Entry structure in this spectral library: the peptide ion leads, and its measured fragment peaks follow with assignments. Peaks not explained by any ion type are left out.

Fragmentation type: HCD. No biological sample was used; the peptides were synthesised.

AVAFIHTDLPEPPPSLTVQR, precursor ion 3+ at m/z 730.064
110.07   2 (imm H), 120.08   4 (imm F), 143.12   10 (a2), 167.12   4 (int(PP-CO)), 171.11   7 (b2),
175.12   3 (y1), 185.09   1 (int(PS)), 195.11   7 (int(PP)), 199.11   3 (int(PE-CO)), 201.12   1 (int(SL)),
227.10   9 (int(PE)), 239.11   1 (int(HT)), 242.15   4 (b3), 303.18   1 (y2), 324.15   7 (int(PEP)),
354.14   4 (int(HTD)), 361.22   2 (a4), 389.22   4 (b4), 400.73   20 (y7 2+), 440.26   2 (y8-H2O 2+),
449.26   95 (y8 2+), 467.22   7 (int(IHTD)), 469.25   1 (int(AFIH)), 488.78   2 (y9-H2O 2+), 497.79   100 (y9 2+),
502.30   3 (b5), 503.30   5 (y4), 533.29   2 (b10 2+), 601.83   2 (y11-H2O 2+), 611.37   3 (a6),
616.38   4 (y5), 639.36   9 (b6), 703.41   8 (y6), 722.40   1 (b7-H2O), 740.41   6 (b7),
782.46   1 (y7-H2O), 783.44   1 (y7-NH3), 800.46   54 (y7), 837.43   3 (b8-H2O), 855.44   17 (b8),
880.49   2 (y8-NH3), 897.51   41 (y8), 940.52   5 (a9), 950.51   4 (b9-H2O), 968.52   32 (b9),
977.54   1 (y9-NH3), 994.57   27 (y9), 1065.58   2 (b10), 1105.60   2 (y10-H2O), 1123.61   3 (y10),
1166.63   3 (a11), 1176.60   3 (b11-H2O), 1194.62   24 (b11), 1220.66   2 (y11)
Confidence in the match: 99%

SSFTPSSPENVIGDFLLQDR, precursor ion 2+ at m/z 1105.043
120.08   48 (imm F), 157.10   4 (int(PS-CO)), 167.08   7 (int(PS-H2O)), 175.07   8 (b2), 175.12   25 (y1),
185.09   8 (int(PS)), 199.11   5 (int(TP)), 221.13   10 (int(FT-CO)), 227.10   9 (int(PE)), 231.11   4 (int(FT-H2O)),
249.12   21 (int(FT)), 254.11   25 (int(PSS-H2O)), 272.12   15 (int(PSS)), 290.14   14 (y2), 304.13   50 (b3-H2O),
318.14   8 (int(SFT-H2O)), 322.14   20 (b3), 323.14   5 (int(PEN-H2O)), 336.15   7 (int(SFT)), 341.15   15 (int(PEN)),
373.17   4 (int(TPSS)), 405.18   19 (b4-H2O), 418.21   27 (y3), 423.19   38 (b4), 428.18   6 (int(SPEN)),
440.22   16 (int(PENV)), 502.23   6 (b5-H2O), 531.29   24 (y4), 553.30   10 (int(PENVI)), 612.26   7 (int(PSSPEN)),
644.37   14 (y5), 676.30   17 (b7-H2O), 694.31   14 (b7), 758.39   18 (y13 2+), 791.44   53 (y6),
792.90   4 (y14-H2O 2+), 801.91   5 (y14 2+), 885.44   7 (y16-NH3 2+), 893.95   44 (y16 2+), 906.46   15 (y7),
944.48   9 (y17 2+), 963.49   100 (y8), 1076.57   94 (y9), 1133.50   5 (b11), 1175.65   20 (y10),
1289.69   24 (y11), 1418.73   5 (y12), 1419.73   6 (y12 13C), 1497.77   5 (y13-H2O), 1498.76   6 (y13-NH3),
1515.78   98 (y13), 1602.83   14 (y14), 1689.86   8 (y15), 1769.90   6 (y16-NH3), 1786.91   56 (y16)
Confidence in the match: 99%

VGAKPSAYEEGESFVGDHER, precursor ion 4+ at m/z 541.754
102.06   10 (imm E), 120.08   16 (imm F), 129.10   47 (a2), 136.08   68 (imm Y), 157.10   11 (b2),
159.08   6 (int(SA)), 169.06   4 (int(EG-H2O)), 175.12   9 (y1), 185.09   4 (int(PS)), 187.07   16 (int(EG)),
200.14   5 (a3), 207.11   11 (int(AY-CO)), 217.08   3 (int(ES)), 226.15   3 (int(KP)), 231.10   3 (int(EE-CO)),
235.11   10 (int(AY)), 241.08   7 (int(EE-H2O)), 256.09   4 (int(GES-H2O)), 256.13   6 (int(PSA)), 259.09   6 (int(EE)),
265.12   7 (int(YE-CO)), 274.10   6 (int(GES)), 293.11   6 (int(YE)), 298.10   6 (int(EEG-H2O)), 304.16   6 (y2),
307.14   10 (y5 2+), 316.11   4 (int(EEG)), 356.23   4 (b4), 356.67   16 (y6 2+), 384.23   3 (int(AKPS)),
387.71   3 (b8 2+), 391.20   5 (int(SFVG)), 419.19   6 (int(PSAY)), 430.21   14 (y7 2+), 441.22   27 (y3),
473.72   27 (y8 2+), 529.24   5 (y9-H2O 2+), 538.24   8 (y9 2+), 556.25   10 (y4), 557.75   5 (y10-H2O 2+),
566.75   28 (y10 2+), 593.34   4 (b7-H2O), 611.35   66 (b7), 613.27   100 (y5), 622.27   16 (y11-H2O 2+),
631.27   22 (y11 2+), 686.79   14 (y12-H2O 2+), 688.98   7 (y19 3+), 695.80   11 (y12 2+), 712.34   47 (y6),
774.42   29 (b8), 859.40   18 (y7), 895.89   5 (y16-H2O 2+), 896.39   7 (y16-H2O 2+ 13C), 903.46   14 (b9),
904.89   15 (y16 2+), 946.44   21 (y8), 1132.50   8 (y10)
Confidence in the match: 99%

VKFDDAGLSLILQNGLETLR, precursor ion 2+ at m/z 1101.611
120.08   7 (imm F), 175.12   21 (y1), 211.14   5 (b2-NH3), 228.17   26 (b2), 288.20   8 (y2),
375.24   21 (b3), 378.13   11 (int(FDD)), 389.25   15 (y3), 391.20   6 (int(KFD)), 449.17   8 (int(FDDA)),
490.26   20 (b4), 518.29   13 (y4), 605.29   34 (b5), 658.32   6 (b6-H2O), 676.33   13 (b6),
688.40   23 (y6), 785.42   6 (y7-NH3), 802.44   33 (y7), 818.44   14 (a8), 828.43   7 (b8-H2O),
846.44   34 (b8), 912.48   5 (y8-H2O), 913.47   9 (y8-NH3), 915.46   7 (b9-H2O), 930.50   40 (y8),
933.47   14 (b9), 1028.54   10 (b10-H2O), 1043.58   100 (y9), 1046.56   16 (b10), 1052.08   8 (y19 2+),
1092.60   12 (precursor-H2O 2+), 1093.11   22 (precursor-NH3 2+), 1139.64   6 (y10-NH3), 1156.67   64 (y10), 1159.64   26 (b11),
1252.74   5 (y11-NH3), 1269.76   36 (y11), 1272.73   8 (b12), 1339.77   4 (y12-NH3), 1356.79   93 (y12),
1469.86   21 (y13), 1526.89   57 (y14), 1597.93   27 (y15), 1712.95   17 (y16), 1828.00   19 (y17),
1975.07   19 (y18)
Confidence in the match: 99%